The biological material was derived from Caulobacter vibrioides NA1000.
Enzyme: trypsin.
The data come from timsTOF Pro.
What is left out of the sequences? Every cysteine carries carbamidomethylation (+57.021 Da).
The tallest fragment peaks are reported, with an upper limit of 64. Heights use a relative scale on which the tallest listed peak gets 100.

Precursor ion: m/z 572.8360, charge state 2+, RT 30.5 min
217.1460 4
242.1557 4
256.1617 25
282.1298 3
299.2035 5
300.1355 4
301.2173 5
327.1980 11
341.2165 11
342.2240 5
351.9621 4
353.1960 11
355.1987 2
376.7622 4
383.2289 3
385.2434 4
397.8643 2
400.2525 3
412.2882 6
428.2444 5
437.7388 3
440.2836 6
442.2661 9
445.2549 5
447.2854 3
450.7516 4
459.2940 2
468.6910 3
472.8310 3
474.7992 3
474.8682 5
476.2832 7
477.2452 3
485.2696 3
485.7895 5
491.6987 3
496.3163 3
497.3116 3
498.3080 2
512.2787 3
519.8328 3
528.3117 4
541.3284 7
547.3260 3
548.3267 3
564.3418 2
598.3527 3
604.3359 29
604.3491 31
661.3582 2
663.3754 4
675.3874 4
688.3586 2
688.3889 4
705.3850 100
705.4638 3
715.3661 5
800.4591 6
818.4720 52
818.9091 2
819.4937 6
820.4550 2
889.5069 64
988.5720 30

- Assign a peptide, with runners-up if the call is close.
  GVVALTGASTLR [very strong, 99%]

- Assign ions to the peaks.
  476.2832 = y4; 547.3260 = y5; 604.3359 = y6; 705.3850 = y7; 353.1960 = y7(2+); 818.4720 = y8; 889.5069 = y9; 445.2549 = y9(2+); 988.5720 = y10; 256.1617 = b3; 327.1980 = b4; 440.2836 = b5; 541.3284 = b6; 598.3527 = b7; 688.3586 = y7-17; 800.4591 = y8-18; 485.7895 = y10-18(2+); 299.2035 = a4; 412.2882 = a5; 385.2434 = int VALT